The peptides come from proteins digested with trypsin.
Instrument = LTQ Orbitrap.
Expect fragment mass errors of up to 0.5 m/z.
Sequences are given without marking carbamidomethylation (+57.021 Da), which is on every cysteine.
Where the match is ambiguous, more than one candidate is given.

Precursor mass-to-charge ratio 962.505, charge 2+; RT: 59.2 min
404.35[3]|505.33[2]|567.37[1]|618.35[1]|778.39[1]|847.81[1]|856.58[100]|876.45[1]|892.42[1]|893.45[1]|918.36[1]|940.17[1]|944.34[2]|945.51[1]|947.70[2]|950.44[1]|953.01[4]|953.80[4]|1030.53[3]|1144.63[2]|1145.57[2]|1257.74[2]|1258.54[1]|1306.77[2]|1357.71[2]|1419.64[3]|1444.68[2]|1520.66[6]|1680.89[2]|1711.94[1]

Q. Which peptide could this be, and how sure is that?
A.
- LVPGLSWNYYLLTCPK: 0.99

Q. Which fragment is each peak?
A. [(404.35, "y3"), (505.33, "y4"), (567.37, "b6"), (618.35, "y5"), (856.58, "y14 2+"), (953.80, "precursor-H2O 2+"), (1030.53, "b9"), (1306.77, "b11"), (1419.64, "b12"), (1444.68, "y11"), (1520.66, "b13"), (1680.89, "b14")]

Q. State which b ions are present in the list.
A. b6, b9, b11, b12, b13 and b14.

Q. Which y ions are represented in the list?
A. y3, y4, y5, y11 and y14.

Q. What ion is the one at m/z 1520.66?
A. The peak at m/z 1520.66 is the ion b13, which here means the first 13 residues (LVPGLSWNYYLLT), charge 1+.

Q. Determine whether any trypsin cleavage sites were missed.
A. Zero.